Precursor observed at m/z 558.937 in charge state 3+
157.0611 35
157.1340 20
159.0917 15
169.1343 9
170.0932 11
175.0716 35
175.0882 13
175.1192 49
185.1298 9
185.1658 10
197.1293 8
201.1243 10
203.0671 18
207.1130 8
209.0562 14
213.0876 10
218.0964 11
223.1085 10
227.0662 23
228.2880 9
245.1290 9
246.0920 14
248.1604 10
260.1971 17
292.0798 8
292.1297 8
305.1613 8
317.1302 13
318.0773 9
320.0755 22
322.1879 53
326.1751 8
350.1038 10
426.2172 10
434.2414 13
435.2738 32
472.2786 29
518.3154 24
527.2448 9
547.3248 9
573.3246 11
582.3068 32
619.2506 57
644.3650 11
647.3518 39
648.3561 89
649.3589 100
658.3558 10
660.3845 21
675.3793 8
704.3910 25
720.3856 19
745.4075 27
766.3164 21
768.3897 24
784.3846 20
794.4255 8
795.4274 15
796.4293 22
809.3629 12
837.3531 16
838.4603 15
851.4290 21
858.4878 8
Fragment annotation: y2 (248.1604) | y3 (434.2414) | y4 (547.3248) | y5 (675.3793) | y6 (838.4603) | b5 (619.2506) | b6 (766.3164) | b7 (837.3531) | y5-NH3 (658.3558) | a7 (809.3629) | immonium W (159.0917)
Rank 1: RN(deam)TMDFAYQLWTK, 40%; alternatively something else, 60%
Measured neutral mass: 1673.789 Da

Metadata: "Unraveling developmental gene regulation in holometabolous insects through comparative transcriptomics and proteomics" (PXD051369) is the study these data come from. The origin of the sample is Bombyx mori. The proteins underwent trypsin digestion. Mass spectrometer: Orbitrap Exploris 480. Fragmentation method: HCD.